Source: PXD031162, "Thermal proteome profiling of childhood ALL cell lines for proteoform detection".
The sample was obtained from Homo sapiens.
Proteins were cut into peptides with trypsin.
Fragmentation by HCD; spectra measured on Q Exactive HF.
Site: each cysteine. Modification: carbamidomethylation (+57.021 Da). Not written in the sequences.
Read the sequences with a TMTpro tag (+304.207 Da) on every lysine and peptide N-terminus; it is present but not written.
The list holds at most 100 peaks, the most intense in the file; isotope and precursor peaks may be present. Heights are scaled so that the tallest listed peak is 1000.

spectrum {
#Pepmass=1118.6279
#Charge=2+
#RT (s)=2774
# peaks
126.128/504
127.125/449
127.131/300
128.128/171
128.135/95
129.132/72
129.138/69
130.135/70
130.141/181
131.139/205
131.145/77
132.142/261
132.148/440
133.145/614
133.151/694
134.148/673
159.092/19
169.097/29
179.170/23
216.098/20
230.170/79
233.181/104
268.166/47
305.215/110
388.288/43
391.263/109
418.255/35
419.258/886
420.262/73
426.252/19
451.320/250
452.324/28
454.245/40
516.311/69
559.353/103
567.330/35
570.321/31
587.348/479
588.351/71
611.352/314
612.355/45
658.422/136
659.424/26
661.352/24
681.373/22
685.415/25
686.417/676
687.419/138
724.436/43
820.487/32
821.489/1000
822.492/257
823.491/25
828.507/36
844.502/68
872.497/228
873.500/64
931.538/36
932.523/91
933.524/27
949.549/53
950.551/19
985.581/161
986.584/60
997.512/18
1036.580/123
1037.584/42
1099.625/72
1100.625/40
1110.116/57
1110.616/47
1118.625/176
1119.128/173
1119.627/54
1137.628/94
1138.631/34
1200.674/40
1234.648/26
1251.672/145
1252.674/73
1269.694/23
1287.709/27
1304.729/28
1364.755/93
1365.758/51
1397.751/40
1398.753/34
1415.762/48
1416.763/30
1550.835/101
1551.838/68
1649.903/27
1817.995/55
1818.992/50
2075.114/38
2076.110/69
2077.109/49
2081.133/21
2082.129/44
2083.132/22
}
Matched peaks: [(126.128, "tag reporter"), (127.125, "tag reporter"), (127.131, "tag reporter"), (128.128, "tag reporter"), (128.135, "tag reporter"), (129.132, "tag reporter"), (129.138, "tag reporter"), (130.135, "tag reporter"), (130.141, "tag reporter"), (131.139, "tag reporter"), (131.145, "tag reporter"), (132.142, "tag reporter"), (132.148, "tag reporter"), (133.145, "tag reporter"), (133.151, "tag reporter"), (134.148, "tag reporter"), (159.092, "Imm-W"), (169.097, "int PA"), (216.098, "int NT"), (268.166, "int PAV"), (305.215, "tag ion"), (391.263, "a1+"), (419.258, "b1+"), (420.262, "b1+ isotope"), (451.320, "y1+"), (452.324, "y1+ isotope"), (454.245, "int PAVW"), (516.311, "b2+"), (559.353, "a3+"), (567.330, "int PAVWL"), (570.321, "b3-NH3+"), (587.348, "b3+"), (588.351, "b3+ isotope"), (611.352, "y2+"), (612.355, "y2+ isotope"), (658.422, "a4+"), (659.424, "a4+ isotope"), (681.373, "int PAVWLN"), (686.417, "b4+"), (687.419, "b4+ isotope"), (724.436, "y3+"), (821.489, "y4+"), (822.492, "y4+ isotope"), (823.491, "y4+ 2nd isotope"), (844.502, "a5+"), (872.497, "b5+"), (873.500, "b5+ isotope"), (932.523, "y5-NH3+"), (933.524, "y5-NH3+ isotope"), (949.549, "y5+"), (950.551, "y5+ isotope"), (985.581, "b6+"), (986.584, "b6+ isotope"), (1036.580, "y6+"), (1037.584, "y6+ isotope"), (1099.625, "b7+"), (1100.625, "b7+ isotope"), (1110.116, "precursor-NH3++"), (1110.616, "precursor-NH3++ isotope"), (1118.625, "precursor++"), (1119.128, "precursor++ isotope"), (1119.627, "precursor++ 2nd isotope"), (1137.628, "y7+"), (1138.631, "y7+ isotope"), (1200.674, "b8+"), (1234.648, "y8-NH3+"), (1251.672, "y8+"), (1252.674, "y8+ isotope"), (1269.694, "b9-H2O+"), (1287.709, "b9+"), (1364.755, "y9+"), (1365.758, "y9+ isotope"), (1397.751, "b10-H2O+"), (1398.753, "b10-H2O+ isotope"), (1415.762, "b10+"), (1416.763, "b10+ isotope"), (1550.835, "y10+"), (1551.838, "y10+ isotope"), (1649.903, "y11+"), (1817.995, "y13+"), (1818.992, "y13+ isotope")]
ID: NPAVWLNTSQPLCK
Posterior probability: 99%
Modified residues: only the fixed ones
Calculated mass: 2235.2331 Da
Share of listed intensity explained: 94%
Cleavages seen: 13 of 13
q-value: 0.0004
Precursor neutral mass: 2235.241 Da